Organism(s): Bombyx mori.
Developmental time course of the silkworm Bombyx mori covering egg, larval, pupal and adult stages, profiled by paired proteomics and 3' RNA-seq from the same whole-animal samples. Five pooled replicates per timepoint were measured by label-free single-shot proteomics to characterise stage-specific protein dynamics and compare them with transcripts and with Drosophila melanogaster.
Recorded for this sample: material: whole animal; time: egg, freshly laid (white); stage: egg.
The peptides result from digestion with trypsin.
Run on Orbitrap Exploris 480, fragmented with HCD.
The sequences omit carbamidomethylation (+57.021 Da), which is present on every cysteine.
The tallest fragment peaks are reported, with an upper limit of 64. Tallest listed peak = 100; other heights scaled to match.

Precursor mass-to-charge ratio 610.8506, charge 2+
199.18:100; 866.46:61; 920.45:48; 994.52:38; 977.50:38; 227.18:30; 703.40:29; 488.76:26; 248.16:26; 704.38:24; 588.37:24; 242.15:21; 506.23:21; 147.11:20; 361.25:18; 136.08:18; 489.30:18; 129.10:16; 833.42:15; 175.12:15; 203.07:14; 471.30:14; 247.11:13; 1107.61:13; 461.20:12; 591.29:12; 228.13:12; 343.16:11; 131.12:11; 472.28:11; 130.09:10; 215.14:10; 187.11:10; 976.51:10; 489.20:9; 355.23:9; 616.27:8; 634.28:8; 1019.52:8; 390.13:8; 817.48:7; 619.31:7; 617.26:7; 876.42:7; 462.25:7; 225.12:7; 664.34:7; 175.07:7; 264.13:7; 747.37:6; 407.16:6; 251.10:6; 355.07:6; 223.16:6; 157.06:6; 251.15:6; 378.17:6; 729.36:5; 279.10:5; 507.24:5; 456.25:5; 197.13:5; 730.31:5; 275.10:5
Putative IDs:
* ILQYDVQITK (prob. 99%)
Modified residues: none
Chemical formula: C56H93N13O17
Calculated mass: 1219.6812 Da
Precursor mass error: +4.4 ppm
Residues the ladder does not order: none
Fragment annotation:
mz,ion
199.18,a2
866.46,y7
994.52,y8
977.50,y8-NH3
227.18,b2
703.40,y6
488.76,y8-H2O++
248.16,y2
588.37,y5
242.15,internal-LQ
506.23,internal-QYDV
147.11,y1
361.25,y3
136.08,imm(Y)
489.30,y4
129.10,y1-H2O
471.30,y4-H2O
1107.61,y9
228.13,internal-VQ
472.28,y4-NH3
130.09,y1-NH3
215.14,internal-IT
976.51,y8-H2O
355.23,b3
407.16,internal-QYD
251.10,internal-YD-CO
378.17,internal-YDV
279.10,internal-YD
456.25,internal-DVQI
197.13,internal-IT-H2O
Apparently also in the isolation window: SDVSELETWR, charge 2, m/z 611.29; its peaks: y1 175.12, b2 203.07, y4 591.29, y6 833.42, y7 920.45, y8 1019.52